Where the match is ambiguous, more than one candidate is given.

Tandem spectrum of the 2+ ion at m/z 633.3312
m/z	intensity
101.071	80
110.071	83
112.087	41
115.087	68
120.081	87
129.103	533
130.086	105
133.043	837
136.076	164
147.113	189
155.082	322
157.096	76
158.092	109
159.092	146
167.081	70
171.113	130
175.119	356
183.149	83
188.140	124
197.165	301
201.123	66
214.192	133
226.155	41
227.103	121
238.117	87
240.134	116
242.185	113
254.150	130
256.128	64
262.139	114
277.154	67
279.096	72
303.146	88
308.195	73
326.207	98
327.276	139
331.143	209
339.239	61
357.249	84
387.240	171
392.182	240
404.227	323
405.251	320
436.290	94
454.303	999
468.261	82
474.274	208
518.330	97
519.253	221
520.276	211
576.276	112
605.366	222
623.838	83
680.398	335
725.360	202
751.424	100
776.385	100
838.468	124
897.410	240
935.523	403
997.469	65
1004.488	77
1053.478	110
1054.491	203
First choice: LGC(+57.02)PSAPEPPIK - 0.99
Modifications: carbamidomethylation on C3 | Formula: C56H92N14O17S | Precursor mass error: -0.6 ppm | Intensity explained: 41% | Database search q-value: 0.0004 | Protein match: Aspartate-semialdehyde dehydrogenase (hom-1, Q7SF95) | Neutral mass: 1264.648 Da | Stretches of unproven order: L1-G2, S5-A6, P7-E8, P10-I11
Matched peaks: y1-H2O = 129.103 | y1-NH3 = 130.086 | imm(C(cam)) = 133.043 | y1 = 147.113 | b2 = 171.113 | internal PSA-H2O = 238.117 | y2-H2O = 242.185 | internal PSA = 256.128 | a3 = 303.146 | internal PPI = 308.195 | b3 = 331.143 | y3-H2O = 339.239 | y3 = 357.249 | y4-H2O = 436.290 | y4 = 454.303 | y9²⁺ = 468.261 | y6 = 680.398 | y8 = 838.468 | y9 = 935.523

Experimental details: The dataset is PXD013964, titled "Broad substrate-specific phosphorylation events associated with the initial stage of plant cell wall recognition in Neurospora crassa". Sample species: Neurospora crassa. Sample conditions: strain: FGSC 2489; genotype: wild type; medium: Vogel's salts, pre-grown on 2% sucrose; treatment: cellobiose; dose: 0.5%; time: 2 minute. Enzymatic digestion was performed using trypsin. The experiment used Q Exactive as its mass spectrometer.